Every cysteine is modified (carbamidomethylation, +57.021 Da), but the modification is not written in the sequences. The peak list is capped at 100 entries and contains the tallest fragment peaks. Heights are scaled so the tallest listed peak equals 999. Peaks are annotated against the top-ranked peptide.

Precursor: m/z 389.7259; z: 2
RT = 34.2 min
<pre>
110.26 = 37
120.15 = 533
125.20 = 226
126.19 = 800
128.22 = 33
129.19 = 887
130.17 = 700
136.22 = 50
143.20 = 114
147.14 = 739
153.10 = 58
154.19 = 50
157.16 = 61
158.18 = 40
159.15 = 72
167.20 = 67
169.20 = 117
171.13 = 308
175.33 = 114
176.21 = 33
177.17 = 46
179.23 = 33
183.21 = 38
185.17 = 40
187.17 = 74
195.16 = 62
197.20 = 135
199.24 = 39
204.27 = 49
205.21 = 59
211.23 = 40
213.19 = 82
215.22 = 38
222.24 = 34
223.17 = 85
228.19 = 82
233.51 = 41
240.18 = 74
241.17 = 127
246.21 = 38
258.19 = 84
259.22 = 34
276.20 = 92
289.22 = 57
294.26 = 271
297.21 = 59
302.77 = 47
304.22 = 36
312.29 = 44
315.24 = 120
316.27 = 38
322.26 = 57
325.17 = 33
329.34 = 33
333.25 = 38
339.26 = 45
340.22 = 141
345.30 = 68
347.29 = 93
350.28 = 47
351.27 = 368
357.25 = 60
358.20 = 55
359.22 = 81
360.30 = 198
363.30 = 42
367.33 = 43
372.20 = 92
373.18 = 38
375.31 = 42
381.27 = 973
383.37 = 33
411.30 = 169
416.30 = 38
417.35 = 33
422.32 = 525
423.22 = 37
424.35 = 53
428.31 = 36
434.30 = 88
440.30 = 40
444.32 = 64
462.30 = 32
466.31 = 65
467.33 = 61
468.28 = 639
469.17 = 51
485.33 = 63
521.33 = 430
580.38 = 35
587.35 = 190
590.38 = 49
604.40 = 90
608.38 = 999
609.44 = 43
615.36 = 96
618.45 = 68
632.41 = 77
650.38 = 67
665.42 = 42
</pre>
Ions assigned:
147.14 → y(1)
294.26 → y(2)
351.27 → y(3)
422.32 → y(4)
521.33 → y(5)
608.38 → y(6)
171.13 → b(1)
258.19 → b(2)
357.25 → b(3)
428.31 → b(4)
485.33 → b(5)
632.41 → b(6)
129.19 → y(1)-H2O
276.20 → y(2)-H2O
333.25 → y(3)-H2O
590.38 → y(6)-H2O
240.18 → b(2)-H2O
241.17 → b(2)-NH3
339.26 → b(3)-H2O
340.22 → b(3)-NH3
411.30 → b(4)-NH3
468.28 → b(5)-NH3
615.36 → b(6)-NH3
143.20 → a(1)
329.34 → a(3)
604.40 → a(6)
120.15 → imm. F
423.22 → y(4) iso1
469.17 → b(5)-NH3 iso1
609.44 → y(6) iso1
Ranked matches:
1. [+42.0106]-KSVAGFK (90%)
Chemical formula: C36H59N9O10
Theoretical neutral mass: 777.4385 Da
Mass error: -1.6 ppm
Observed mass: 777.437 Da

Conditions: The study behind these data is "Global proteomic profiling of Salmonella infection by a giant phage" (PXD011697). Biological source: Salmonella phage SPN3US. Recorded for this sample: material: cells; medium: M9CA medium with glucose. Protease for the digest: trypsin. Instrument | Orbitrap Fusion Lumos. Expect fragment mass errors of up to 0.5 m/z.